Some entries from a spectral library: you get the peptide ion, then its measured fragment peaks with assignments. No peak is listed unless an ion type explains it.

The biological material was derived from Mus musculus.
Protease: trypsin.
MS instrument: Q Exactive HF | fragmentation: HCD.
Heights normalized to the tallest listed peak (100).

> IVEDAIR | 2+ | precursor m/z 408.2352
157.108 4 <y1-H2O>
158.092 10 <y1-NH3>
175.119 61 <y1>
185.165 100 <a2>
201.124 10 <VE-CO internal>
213.160 17 <b2>
229.118 3 <VE internal>
245.076 3 <ED internal>
271.177 9 <y2-NH3>
288.203 4 <y2>
316.114 7 <EDA internal>
359.240 55 <y3>
474.267 25 <y4>
585.297 11 <y5-H2O>
586.287 4 <y5-NH3>
603.310 93 <y5>
702.378 40 <y6>
Confidence: 99%

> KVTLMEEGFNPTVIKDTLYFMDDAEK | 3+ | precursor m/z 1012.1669
120.081 26 <imm F>
129.102 100 <y1-H2O>
130.086 10 <y1-NH3>
136.075 12 <imm Y>
147.113 14 <y1>
159.077 5 <EG-CO internal>
171.113 10 <PT-CO internal>
181.097 15 <PT-H2O internal>
187.072 6 <EG internal>
187.144 16 <TL-CO internal>
197.129 9 <TL-H2O internal>
199.108 8 <PT internal>
201.123 12 <VT internal>
210.160 6 <b2-H2O>
211.145 7 <b2-NH3>
212.103 5 <NP internal>
215.139 12 <TL internal>
228.172 8 <b2>
242.185 6 <IK internal>
244.129 7 <KD internal>
258.145 7 <y2-H2O>
261.090 5 <ME internal>
276.155 9 <y2>
280.165 7 <PTV-H2O internal>
298.175 7 <PTV internal>
329.220 7 <b3>
347.193 20 <y3>
357.214 5 <IKD internal>
414.310 5 <a4>
442.300 6 <b4>
462.220 16 <y4>
545.350 5 <a5>
573.345 6 <b5>
577.244 9 <y5>
708.287 13 <y6>
855.358 14 <y7>
888.442 7 <b8>
1018.420 10 <y8>
1035.507 9 <b9>
1131.501 8 <y9>
1149.579 13 <b10>
1232.554 10 <y10>
1347.578 15 <y11>
1475.675 10 <y12>
1588.736 7 <y13>
Confidence: 99%

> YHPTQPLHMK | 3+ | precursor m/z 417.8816
129.103 18 <y1-H2O>
130.086 8 <y1-NH3>
136.076 14 <imm Y>
147.113 7 <y1>
241.113 5 <b4-H2O++>
273.135 33 <a2>
278.153 16 <y2>
301.129 100 <b2>
309.155 10 <PTQ-H2O internal>
313.178 8 <y5++>
327.166 7 <PTQ internal>
348.203 20 <PLH internal>
415.213 29 <y3>
479.244 7 <PLHM internal>
528.296 7 <y4>
625.348 33 <y5>
736.380 13 <y6-NH3>
854.450 7 <y7>
Confidence: 99%

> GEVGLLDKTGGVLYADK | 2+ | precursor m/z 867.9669
129.102 100 <y1-H2O>
130.086 35 <y1-NH3>
136.076 92 <imm Y>
143.118 15 <GL-CO internal>
147.113 52 <y1>
159.077 22 <a2>
171.112 23 <GL internal>
187.071 47 <b2>
244.129 18 <y2-H2O>
262.139 54 <y2>
270.181 28 <VGL internal>
286.139 22 <b3>
315.166 16 <y3-H2O>
333.176 51 <y3>
343.161 34 <b4>
428.250 29 <a5>
456.245 28 <b5>
496.242 43 <y4>
609.325 34 <y5>
774.938 24 <y15++>
822.434 23 <y8>
923.485 31 <y9>
1051.572 23 <y10>
1126.616 15 <b12>
1166.601 32 <y11>
1239.676 63 <b13>
1279.681 25 <y12>
Confidence: 99%